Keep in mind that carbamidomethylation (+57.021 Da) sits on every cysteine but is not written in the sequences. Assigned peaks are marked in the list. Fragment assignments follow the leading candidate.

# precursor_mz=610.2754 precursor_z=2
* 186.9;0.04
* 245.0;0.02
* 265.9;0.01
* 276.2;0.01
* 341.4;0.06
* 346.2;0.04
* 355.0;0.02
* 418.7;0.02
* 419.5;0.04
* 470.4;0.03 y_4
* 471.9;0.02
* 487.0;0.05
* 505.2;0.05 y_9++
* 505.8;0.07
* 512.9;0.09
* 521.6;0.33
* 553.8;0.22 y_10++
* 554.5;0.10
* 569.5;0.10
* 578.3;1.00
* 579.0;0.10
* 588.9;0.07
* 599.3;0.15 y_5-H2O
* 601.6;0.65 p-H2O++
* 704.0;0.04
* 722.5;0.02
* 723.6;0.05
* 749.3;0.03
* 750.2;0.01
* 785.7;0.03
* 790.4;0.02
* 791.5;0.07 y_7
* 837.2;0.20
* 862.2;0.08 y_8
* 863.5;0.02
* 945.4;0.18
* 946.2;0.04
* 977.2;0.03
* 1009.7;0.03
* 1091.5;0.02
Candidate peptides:
- LPM(+15.99)ASSM(+15.99)EHGK	firm, 99%
Mods: oxidation on M3 and oxidation on M7
Formula: C49H82N14O18S2
Calculated monoisotopic mass: 1218.5373 Da
Matched intensity: 30%
Cleavages seen: 5 of 10
Protein: Spectrin beta chain, non-erythrocytic 2 (SPTBN2, O15020)
Protein positions: 1508-1518
Measured neutral mass: 1218.536 Da
Residues whose order the peaks leave open: S5-M7, E8-K11

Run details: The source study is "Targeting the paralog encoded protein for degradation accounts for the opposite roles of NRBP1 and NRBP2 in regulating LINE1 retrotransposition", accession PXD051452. The sample comes from Homo sapiens. The sample: strain: MCF-7; material: cells; extract: immunoprecipitate, in-gel trypsin digest. The proteins were cleaved with trypsin. The fragment scans are low resolution (about ±0.5 m/z).